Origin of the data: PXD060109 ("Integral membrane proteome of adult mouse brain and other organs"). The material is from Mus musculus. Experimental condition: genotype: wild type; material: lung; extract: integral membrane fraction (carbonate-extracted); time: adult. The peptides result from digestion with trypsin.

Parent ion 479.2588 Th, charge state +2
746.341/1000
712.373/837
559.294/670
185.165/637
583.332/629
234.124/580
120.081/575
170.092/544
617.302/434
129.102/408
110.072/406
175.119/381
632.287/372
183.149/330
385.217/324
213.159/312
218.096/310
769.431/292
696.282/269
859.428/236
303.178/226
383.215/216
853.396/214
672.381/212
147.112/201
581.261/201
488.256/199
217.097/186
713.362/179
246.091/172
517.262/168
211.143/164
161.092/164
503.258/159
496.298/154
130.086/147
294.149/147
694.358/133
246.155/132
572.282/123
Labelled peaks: 175.119: y1, 488.256: y4, 559.294: y5, 672.381: y6, 769.431: y7, 385.217: y7^2+, 161.092: a2
Possible peptides:
- TSPLAAQNR, probability 99%
Molecular formula: C39H68N14O14
Error: -0.9 ppm
Backbone bonds with an ion: 5 of 8
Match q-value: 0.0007
Order not fixed by the main ion series: T1-S2, A6-N8
Another precursor seems to contribute: VLENAEGAR/2 at m/z 479.75, with 213.159: b2, 246.155: y2, 303.178: y3, 503.258: y5, 617.302: y6, 746.341: y7, 859.428: y8